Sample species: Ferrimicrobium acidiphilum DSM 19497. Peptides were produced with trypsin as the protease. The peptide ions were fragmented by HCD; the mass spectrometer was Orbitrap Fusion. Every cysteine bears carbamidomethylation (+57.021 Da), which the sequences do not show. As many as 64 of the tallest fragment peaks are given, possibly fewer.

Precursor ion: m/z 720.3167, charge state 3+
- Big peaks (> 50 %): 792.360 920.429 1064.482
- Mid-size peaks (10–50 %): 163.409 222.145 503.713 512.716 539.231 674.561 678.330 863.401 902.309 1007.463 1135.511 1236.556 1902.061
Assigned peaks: 1064.482 is y12, 792.360 is y8, 920.429 is y10, 1236.556 is y14, 1007.463 is y11, 678.330 is y7, 1135.511 is y13, 863.401 is y9
Candidates, best first: {"M(ox)AGGVMTCVTAGSGANACGSGVK": 0.50, "MAGGVM(ox)TCVTAGSGANACGSGVK": 0.35}
Same sequence; the site is what is uncertain.
From protein: Oligopeptide-binding protein AppA (appA1, A0A0D8FR19) | Measured neutral mass: 2157.928 Da